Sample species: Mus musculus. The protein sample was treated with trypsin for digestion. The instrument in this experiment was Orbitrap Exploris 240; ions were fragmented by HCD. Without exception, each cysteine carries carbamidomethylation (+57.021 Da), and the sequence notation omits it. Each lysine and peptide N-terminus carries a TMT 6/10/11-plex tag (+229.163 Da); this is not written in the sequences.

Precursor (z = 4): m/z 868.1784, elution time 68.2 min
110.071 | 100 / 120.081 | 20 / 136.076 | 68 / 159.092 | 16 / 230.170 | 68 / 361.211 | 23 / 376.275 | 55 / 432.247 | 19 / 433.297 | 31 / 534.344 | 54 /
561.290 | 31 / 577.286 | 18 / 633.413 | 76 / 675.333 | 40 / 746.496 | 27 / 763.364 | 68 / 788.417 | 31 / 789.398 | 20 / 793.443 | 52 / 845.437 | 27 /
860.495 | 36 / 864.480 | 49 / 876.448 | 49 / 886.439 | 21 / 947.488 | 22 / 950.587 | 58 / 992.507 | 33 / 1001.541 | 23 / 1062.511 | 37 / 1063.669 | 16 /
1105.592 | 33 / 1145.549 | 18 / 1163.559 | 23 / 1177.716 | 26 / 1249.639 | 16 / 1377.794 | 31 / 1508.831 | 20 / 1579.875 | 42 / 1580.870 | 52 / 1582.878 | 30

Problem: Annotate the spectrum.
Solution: y1 +K = 376.28; y2 +G = 433.30; y3 +T = 534.34; y4 +V = 633.41; y5 +C = 793.44; y6 +A = 864.48; y7 +H = 1001.54; y12^2+ = 789.40; y14^2+ +GH = 886.44; b3 +EMS = 577.29; b4 +W = 763.36; b5 +I = 876.45; b6 +A = 947.49; b7 +D = 1062.51; b8 +T = 1163.56; b8-H2O = 1145.55; immonium H = 110.07; immonium Y = 136.08; immonium W = 159.09; intact tag = 230.17

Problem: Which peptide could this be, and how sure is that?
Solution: {"EMSWIADTYASTIGHYDINAHACVTGK": 0.98}

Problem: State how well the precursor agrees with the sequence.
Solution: Using the theoretical m/z of 868.1785, one obtains an error of -0.1 ppm.

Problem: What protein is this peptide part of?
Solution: Glutamate dehydrogenase 1, mitochondrial (Glud1, P26443), residues 232 to 258.

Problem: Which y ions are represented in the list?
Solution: y1, y2, y3, y4, y5, y6, y7, y12 and y14.

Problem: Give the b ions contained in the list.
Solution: b3, b4, b5, b6, b7 and b8.